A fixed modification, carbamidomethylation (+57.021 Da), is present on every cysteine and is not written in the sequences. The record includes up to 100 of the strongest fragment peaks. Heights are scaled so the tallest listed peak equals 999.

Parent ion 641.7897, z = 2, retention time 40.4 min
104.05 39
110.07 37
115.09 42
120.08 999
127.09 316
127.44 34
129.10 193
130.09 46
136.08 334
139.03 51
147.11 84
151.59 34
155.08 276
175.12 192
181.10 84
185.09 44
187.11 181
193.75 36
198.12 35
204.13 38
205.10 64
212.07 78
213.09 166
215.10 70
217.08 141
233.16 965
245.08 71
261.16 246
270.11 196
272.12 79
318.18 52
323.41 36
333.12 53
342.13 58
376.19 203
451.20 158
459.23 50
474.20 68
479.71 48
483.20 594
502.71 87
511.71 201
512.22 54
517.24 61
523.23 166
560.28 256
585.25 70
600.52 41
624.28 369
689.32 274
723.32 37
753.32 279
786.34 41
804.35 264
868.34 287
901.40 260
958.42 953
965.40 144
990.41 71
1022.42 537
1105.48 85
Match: IFGPDETM[Oxidation]SNR
Match probability: 99%
PTMs: oxidation on M8
Share of listed intensity explained: 83%
Bond coverage: 8 of 10
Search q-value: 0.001
Measured neutral mass: 1281.565 Da
Order not shown by the fragments: I1-F2, S9-N10
Fragment annotation:
- 120.08: immonium F
- 233.16: a2
- 958.42: y9-64
- 483.20: y8^2+
- 1022.42: y9
- 624.28: y5
- 127.09: int. GP-28
- 868.34: y7
- 753.32: y6
- 155.08: int. GP
- 689.32: y6-64
- 804.35: y7-64
- 901.40: y8-64
- 560.28: y5-64
- 261.16: b2
- 376.19: y3
- 511.71: y9^2+
- 270.11: int. GPD
- 175.12: y1
- 523.23: y4
- 213.09: int. PD
- 451.20: y8-64^2+
- 965.40: y8
- 217.08: int. DE-28
- 502.71: y9-18^2+
- 1105.48: y10-64
- 245.08: int. DE
- 474.20: y8-18^2+
- 205.10: int. FG
- 342.13: int. PDE
- 318.18: b3
- 459.23: y4-64
- 479.71: y9-64^2+
- 185.09: int. PD-28
- 104.05: immonium M

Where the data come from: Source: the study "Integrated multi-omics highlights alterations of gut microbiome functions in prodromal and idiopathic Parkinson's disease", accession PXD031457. Recorded for this sample: organism: human gut metagenome; material: feces. Digested with trypsin. The data come from Q Exactive HF.